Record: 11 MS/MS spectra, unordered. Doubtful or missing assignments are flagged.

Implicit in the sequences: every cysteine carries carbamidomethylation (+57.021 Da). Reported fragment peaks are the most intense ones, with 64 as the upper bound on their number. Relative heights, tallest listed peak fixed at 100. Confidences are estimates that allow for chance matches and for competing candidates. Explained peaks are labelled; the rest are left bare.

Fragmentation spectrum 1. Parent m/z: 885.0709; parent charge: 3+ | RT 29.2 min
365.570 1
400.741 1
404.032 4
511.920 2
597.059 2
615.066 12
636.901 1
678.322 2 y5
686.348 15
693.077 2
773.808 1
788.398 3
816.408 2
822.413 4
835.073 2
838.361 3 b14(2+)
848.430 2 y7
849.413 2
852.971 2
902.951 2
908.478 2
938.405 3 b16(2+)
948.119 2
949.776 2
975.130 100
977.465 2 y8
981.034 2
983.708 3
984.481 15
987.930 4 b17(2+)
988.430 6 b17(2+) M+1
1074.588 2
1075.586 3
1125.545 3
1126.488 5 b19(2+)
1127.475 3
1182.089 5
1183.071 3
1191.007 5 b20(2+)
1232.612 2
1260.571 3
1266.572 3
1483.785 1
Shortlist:
  EQSNHNICYADTEIEAVNYEPR isolated at M+1 [0.60]
  something unlisted [0.40]

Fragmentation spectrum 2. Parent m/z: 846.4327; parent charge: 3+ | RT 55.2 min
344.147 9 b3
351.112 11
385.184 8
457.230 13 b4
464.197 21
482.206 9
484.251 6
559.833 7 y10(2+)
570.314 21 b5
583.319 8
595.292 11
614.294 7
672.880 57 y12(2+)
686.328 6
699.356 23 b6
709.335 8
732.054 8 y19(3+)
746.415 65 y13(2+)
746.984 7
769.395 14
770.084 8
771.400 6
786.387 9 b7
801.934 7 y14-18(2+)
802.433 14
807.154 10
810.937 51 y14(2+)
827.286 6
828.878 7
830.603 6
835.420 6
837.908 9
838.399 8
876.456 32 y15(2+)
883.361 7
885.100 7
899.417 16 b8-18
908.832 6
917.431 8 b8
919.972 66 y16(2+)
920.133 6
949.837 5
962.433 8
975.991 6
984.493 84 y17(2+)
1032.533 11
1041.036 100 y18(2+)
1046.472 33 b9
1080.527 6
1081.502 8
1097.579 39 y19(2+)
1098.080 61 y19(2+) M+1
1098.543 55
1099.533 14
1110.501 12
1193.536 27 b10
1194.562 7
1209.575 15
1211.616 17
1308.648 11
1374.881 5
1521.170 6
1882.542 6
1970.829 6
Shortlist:
  N(deam)DIILESMEFPEPVIHLSVEPK [0.90]
Modifications: deamidation on N1
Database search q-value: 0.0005
Order not shown by the fragments: N1-I3, P11-E12, P13-K22

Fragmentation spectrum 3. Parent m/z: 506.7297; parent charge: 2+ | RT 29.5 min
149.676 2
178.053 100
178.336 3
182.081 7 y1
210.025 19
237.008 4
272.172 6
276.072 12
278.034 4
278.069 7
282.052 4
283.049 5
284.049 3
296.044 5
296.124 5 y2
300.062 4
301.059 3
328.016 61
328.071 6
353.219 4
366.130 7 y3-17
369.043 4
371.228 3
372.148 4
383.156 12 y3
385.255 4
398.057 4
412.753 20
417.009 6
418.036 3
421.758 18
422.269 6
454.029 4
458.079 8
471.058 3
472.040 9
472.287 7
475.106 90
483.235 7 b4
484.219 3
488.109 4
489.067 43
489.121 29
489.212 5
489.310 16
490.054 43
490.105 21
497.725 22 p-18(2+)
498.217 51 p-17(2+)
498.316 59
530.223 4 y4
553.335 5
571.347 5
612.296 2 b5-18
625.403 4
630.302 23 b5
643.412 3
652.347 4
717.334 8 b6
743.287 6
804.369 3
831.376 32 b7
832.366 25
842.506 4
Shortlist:
  HTPFFSNY [0.45]
  something unlisted [0.55]

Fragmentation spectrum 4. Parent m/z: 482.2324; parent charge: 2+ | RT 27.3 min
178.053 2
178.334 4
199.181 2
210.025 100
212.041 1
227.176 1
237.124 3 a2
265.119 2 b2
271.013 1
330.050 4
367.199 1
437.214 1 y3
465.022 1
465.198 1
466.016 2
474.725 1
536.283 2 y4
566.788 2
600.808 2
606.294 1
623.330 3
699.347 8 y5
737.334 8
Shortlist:
  TYYVFDR [0.65]
  something unlisted [0.35]

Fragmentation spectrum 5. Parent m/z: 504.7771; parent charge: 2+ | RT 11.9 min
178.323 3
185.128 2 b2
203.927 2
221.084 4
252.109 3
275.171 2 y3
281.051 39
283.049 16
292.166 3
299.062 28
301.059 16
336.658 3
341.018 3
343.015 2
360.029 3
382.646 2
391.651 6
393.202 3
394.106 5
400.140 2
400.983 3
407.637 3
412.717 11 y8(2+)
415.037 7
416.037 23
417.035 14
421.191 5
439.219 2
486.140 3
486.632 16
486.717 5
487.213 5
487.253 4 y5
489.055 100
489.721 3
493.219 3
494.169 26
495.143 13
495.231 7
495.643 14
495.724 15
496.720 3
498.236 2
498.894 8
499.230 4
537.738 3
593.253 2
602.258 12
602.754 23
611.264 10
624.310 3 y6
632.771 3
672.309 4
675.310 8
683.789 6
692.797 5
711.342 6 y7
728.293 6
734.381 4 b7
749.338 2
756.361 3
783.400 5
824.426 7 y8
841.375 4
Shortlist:
  AIISHPDAGK [0.70]
  something unlisted [0.30]

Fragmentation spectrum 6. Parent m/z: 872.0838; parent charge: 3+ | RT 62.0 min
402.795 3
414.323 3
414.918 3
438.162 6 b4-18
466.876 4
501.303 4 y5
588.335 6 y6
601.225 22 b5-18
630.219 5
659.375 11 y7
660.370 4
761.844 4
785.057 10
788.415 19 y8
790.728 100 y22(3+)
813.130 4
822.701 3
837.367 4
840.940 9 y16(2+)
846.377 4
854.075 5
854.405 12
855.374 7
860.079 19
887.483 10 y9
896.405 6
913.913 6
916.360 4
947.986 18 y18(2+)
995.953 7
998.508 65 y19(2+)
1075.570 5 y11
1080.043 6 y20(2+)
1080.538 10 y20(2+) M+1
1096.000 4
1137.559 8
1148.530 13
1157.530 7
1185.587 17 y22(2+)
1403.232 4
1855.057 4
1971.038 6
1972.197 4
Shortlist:
  EDPNYTDVIELDLSTVEASLSGPK, carrying a sodium ion in place of a proton (+21.982 Da) at an undetermined site [0.40]
  something unlisted [0.60]

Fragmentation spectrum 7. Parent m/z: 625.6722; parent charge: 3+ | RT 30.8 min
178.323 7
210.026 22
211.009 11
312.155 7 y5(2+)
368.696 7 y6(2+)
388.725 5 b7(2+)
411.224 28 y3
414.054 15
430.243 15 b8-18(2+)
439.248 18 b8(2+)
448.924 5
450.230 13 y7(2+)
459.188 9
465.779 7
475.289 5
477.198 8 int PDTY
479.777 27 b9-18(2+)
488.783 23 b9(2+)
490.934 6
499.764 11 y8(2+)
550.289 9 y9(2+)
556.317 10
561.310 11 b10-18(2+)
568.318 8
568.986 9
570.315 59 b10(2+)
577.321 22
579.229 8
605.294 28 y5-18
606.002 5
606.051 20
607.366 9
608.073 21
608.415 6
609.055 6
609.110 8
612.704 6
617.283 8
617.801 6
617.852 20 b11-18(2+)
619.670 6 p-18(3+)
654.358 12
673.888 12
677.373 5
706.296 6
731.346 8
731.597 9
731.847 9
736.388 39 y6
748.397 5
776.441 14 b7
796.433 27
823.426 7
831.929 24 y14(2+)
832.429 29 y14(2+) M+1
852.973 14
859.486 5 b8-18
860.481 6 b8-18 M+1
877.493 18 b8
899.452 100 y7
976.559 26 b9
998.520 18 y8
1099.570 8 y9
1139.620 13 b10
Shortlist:
  VLANHQITVYLPDTYK [0.90]
Modifications: none
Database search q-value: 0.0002
Taxon: Staphylococcus aureus
Order not shown by the fragments: V1-L2, A3-I7, P12-D13, T14-K16

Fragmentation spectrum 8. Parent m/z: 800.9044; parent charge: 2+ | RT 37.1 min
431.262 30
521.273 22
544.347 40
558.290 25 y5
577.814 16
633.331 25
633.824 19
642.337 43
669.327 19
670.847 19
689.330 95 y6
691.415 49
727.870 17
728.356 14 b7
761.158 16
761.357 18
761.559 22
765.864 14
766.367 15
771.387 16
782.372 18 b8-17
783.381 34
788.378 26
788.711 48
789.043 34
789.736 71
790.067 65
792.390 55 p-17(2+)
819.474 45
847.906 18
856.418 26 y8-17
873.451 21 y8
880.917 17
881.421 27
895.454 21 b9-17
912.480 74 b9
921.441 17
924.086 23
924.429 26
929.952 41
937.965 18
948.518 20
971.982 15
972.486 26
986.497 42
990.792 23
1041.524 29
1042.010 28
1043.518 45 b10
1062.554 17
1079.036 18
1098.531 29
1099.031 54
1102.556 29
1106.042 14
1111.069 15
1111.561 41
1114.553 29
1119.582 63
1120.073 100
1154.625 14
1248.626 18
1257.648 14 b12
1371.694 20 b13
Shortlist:
  VVNENTAAIMLTNPN [0.75]
  something unlisted [0.25]

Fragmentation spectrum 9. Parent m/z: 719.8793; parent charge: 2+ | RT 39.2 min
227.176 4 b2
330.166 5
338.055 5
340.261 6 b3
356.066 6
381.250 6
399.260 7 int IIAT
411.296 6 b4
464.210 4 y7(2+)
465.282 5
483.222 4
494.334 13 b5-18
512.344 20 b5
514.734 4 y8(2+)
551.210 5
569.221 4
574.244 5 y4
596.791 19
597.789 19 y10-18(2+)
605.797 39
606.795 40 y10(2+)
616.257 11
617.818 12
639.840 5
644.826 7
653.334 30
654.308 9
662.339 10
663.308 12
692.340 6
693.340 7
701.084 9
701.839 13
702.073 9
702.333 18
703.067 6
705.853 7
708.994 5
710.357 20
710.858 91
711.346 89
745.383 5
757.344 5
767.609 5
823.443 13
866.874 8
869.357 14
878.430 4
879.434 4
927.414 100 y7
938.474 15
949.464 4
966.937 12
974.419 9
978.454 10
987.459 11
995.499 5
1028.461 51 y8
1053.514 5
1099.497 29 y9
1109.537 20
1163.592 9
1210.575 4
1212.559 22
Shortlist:
  IIIATPQQWMTH [0.85]
  something unlisted [0.15]
Modifications: none
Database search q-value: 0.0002
Taxon: Staphylococcus aureus
Order not shown by the fragments: P6-Q8, W9-H12

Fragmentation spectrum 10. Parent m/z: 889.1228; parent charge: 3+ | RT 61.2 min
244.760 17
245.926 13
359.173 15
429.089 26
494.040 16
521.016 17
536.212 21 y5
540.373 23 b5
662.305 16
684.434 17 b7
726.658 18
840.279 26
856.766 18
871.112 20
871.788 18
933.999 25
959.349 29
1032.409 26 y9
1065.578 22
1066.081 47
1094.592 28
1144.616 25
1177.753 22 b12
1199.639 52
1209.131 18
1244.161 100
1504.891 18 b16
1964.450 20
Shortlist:
  TILVIGSGPIIIGQAAEFDYAGTQAC [0.60]
  something unlisted [0.40]

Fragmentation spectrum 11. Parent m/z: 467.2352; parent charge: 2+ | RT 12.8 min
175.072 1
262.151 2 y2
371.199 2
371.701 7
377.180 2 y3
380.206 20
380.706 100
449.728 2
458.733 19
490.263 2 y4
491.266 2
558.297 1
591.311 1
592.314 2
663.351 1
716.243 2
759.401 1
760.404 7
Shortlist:
  DITNLDSR [0.75]
  something unlisted [0.25]

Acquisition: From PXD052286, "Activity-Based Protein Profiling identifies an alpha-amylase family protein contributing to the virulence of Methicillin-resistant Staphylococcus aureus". Derived from Staphylococcus aureus. Sample details: strain: USA300 JE2; material: cells; medium: tryptic soy agar with 100 mM MgCl2; time: 24 h growth; extract: streptavidin enrichment of probe-labelled proteins. The protease used was trypsin. Which instrument and fragmentation? LTQ Orbitrap and CID.